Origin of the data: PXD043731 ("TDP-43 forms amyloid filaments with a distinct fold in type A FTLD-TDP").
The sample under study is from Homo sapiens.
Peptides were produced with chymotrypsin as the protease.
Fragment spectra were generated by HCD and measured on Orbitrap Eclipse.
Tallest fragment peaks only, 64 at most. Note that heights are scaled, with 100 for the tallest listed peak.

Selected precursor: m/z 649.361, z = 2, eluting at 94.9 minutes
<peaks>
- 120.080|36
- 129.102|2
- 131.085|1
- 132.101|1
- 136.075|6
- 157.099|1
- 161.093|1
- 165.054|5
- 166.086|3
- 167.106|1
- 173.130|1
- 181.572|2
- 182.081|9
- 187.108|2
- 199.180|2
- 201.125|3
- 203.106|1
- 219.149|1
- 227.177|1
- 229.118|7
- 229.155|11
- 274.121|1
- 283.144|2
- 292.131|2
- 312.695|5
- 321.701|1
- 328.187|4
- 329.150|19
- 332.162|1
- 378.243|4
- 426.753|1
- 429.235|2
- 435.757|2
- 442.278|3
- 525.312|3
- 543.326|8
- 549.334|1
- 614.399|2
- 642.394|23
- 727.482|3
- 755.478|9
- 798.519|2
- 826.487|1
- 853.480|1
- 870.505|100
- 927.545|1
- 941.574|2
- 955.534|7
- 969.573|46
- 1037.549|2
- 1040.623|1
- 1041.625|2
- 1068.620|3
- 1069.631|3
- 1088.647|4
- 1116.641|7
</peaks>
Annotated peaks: 182.081: y1 +Y, 329.150: y2 +F, 442.278: b4, 543.326: b5 +T, 642.394: b6 +V, 321.701: b6++, 755.478: b7 +I, 378.243: b7++, 870.505: b8 +D, 435.757: b8++, 969.573: b9 +V, 1116.641: b10 +F, 525.312: b5-H2O, 312.695: b6-H2O++, 853.480: b8-NH3, 426.753: b8-H2O++, 614.399: a6, 727.482: a7, 941.574: a9, 1088.647: a10, 173.130: int(VT-CO), 187.108: int(SV), 201.125: int(VT), 229.118: int(ID), 328.187: int(VID), 429.235: int(TVID), 120.080: Imm-F, 136.075: Imm-Y
Best candidate: RSVVTVIDVFY
Estimated confidence: 0.99
PTMs: none; Calculated monoisotopic mass: 1296.7078 Da; Share of listed intensity explained: 83%; Residues the ladder does not order: R1-V4